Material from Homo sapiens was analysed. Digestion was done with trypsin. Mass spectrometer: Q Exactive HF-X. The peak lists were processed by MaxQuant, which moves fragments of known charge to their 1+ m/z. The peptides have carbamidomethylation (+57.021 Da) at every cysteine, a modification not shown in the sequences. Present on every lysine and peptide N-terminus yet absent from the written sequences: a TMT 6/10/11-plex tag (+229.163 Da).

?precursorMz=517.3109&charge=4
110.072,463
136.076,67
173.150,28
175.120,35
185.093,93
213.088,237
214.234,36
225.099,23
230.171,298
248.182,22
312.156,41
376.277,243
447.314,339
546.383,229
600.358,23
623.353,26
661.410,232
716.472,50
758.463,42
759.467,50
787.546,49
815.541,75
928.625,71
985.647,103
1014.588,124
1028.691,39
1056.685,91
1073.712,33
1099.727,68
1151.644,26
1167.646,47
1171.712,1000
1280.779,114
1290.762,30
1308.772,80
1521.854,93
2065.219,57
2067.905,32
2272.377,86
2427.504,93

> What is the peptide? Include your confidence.
EKVLGADHPDVAK
Match confidence: confident

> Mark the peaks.
  110.072 H immonium
  185.093 int PD-CO
  213.088 int PD
  230.171 tag ion
  312.156 int PDV
  376.277 y1
  447.314 y2
  546.383 y3
  661.410 y4
  716.472 b2
  758.463 y5
  787.546 a3
  815.541 b3
  928.625 b4
  985.647 b5
  1028.691 a6
  1056.685 b6
  1171.712 b7
  1280.779 a8
  1290.762 b8-H2O
  1308.772 b8

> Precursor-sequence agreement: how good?
Theoretical m/z = 517.3108, thus error = +0.2 ppm.

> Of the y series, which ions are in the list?
y1, y2, y3, y4 and y5.